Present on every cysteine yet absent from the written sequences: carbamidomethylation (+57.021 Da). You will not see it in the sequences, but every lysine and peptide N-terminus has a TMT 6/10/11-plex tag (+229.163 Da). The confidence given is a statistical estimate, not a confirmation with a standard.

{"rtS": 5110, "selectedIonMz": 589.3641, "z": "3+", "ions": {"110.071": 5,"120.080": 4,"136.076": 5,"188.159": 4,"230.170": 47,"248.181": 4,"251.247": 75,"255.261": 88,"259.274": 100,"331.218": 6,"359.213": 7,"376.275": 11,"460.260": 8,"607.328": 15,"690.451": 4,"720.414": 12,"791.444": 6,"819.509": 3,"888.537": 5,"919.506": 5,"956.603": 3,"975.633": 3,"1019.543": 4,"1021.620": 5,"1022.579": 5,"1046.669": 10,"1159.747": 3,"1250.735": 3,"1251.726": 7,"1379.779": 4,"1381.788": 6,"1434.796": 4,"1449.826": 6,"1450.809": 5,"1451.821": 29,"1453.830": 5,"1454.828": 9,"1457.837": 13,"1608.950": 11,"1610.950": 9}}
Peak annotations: 376.275 y1, 975.633 y4, 1046.669 y5, 1159.747 y6, 359.213 b1, 460.260 b2, 607.328 b3, 720.414 b4, 791.444 b5, 919.506 b6, 331.218 a1, 120.080 immonium F, 230.170 tag ion
Plausible peptides:
  ETFLAQNKK - 99%
Formula: C72[13C]12H139N16[15N]3O21; Monoisotopic mass: 1765.0707 Da; Matched intensity: 25%; Cleavages seen: 7 of 8; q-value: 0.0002; Protein match: Annexin (MGAL_10B030904, A0A8B6CGX2); Protein's organism: Mytilus galloprovincialis; Observed mass: 1765.070 Da

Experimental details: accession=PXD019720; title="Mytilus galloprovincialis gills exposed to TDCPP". Species of origin: Mytilus galloprovincialis. Experimental condition: run type: fraction series; material: gills; mixed conditions: control, solvent control (acetone) and TDCPP 10 µg/L at 7 and 28 days; extract: high pH reversed-phase peptide fraction; fraction: fraction 7. For digestion, trypsin was used. MS/MS acquired on LTQ Orbitrap Elite.